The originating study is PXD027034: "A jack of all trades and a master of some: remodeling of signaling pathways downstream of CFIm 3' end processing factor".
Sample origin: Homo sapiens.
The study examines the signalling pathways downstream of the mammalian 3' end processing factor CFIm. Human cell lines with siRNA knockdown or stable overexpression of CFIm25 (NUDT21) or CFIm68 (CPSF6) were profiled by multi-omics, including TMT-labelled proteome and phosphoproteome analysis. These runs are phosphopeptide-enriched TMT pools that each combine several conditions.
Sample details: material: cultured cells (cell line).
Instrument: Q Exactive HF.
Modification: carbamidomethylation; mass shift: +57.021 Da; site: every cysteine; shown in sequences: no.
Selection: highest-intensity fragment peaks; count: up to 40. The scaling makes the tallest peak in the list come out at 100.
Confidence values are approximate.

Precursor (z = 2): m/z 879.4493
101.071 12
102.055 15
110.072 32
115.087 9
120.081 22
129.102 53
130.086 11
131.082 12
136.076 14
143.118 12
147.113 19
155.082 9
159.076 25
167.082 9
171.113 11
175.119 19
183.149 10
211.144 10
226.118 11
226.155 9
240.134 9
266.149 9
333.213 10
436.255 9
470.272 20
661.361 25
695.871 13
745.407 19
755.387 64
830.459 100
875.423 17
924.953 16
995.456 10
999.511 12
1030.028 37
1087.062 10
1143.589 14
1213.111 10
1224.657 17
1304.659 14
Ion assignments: no ion series assigned
Best hit: no confident match